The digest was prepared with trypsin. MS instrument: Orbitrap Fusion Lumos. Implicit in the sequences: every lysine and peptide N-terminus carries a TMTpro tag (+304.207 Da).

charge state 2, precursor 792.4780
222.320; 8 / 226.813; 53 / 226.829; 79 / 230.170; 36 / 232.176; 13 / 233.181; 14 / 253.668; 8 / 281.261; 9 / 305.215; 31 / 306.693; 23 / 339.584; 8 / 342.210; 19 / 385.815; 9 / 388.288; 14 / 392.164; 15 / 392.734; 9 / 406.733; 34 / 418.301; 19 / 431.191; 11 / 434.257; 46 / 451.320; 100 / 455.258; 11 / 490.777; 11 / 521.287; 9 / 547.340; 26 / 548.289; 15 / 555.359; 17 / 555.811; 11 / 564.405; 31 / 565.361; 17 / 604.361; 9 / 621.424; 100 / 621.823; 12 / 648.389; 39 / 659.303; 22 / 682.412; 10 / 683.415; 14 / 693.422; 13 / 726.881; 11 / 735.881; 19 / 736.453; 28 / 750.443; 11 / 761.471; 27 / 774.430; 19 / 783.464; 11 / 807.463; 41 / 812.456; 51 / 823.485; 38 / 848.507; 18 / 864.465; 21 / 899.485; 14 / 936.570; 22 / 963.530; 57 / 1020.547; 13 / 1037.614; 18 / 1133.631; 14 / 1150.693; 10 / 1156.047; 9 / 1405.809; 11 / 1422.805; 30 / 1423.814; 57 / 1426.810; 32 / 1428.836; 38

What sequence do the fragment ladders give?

Precursor neutral mass is 1582.941 Da (m/z 792.4780, charge state 2+).

y fragments, read from the C-terminus, starting with one water and one proton (19.018):
y1 451.320: +432.302 = K(+304.21)
y2 564.405: +113.085 = L/I
y3 621.424: +57.019 = G
y4 736.453: +115.029 = perhaps D
y5 823.485: +87.032 = S
y6 936.570: +113.085 = L/I
y7 1037.614: +101.044 = T
y8 1150.693: +113.079 = L/I
Delta mass, final y ion to intact peptide (MH+): 433.26 = E with the terminal +304.21

Reading the b ions from the N-terminus, with a proton (1.007) as the start:
b1 434.257: +433.250 = E with the terminal +304.21
b2 547.340: +113.083 = L/I
b3 648.389: +101.049 = T
b4 761.471: +113.082 = L/I
b5 848.507: +87.036 = S
b6 963.530: +115.023 = perhaps D
b7 1020.547: +57.017 = G
b8 1133.631: +113.084 = L/I
(MH+ - H2O) less the final b ion: 432.31 = K(+304.21)

That gives ELTLS{115.023}GLK; these steps do not settle the rest. Leu and Ile weigh the same, so both are written L.

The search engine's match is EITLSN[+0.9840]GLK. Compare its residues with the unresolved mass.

The gap of 115.023 is N[+0.9840], calculated 115.027.
Peptide mass: 1582.943 Da (calculated).

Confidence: near certain, 99%
Labelled peaks:
- 451.320: y1 +K
- 564.405: y2 +L
- 621.424: y3 +G
- 736.453: y4 +N[+0.9840]
- 823.485: y5 +S
- 936.570: y6 +L
- 1037.614: y7 +T
- 1150.693: y8 +I
- 434.257: b1 +E
- 547.340: b2 +I
- 648.389: b3 +T
- 761.471: b4 +L
- 848.507: b5 +S
- 963.530: b6 +N[+0.9840]
- 1020.547: b7 +G
- 1133.631: b8 +L
- 783.464: parent-H2O(2+)
- 305.215: cleaved tag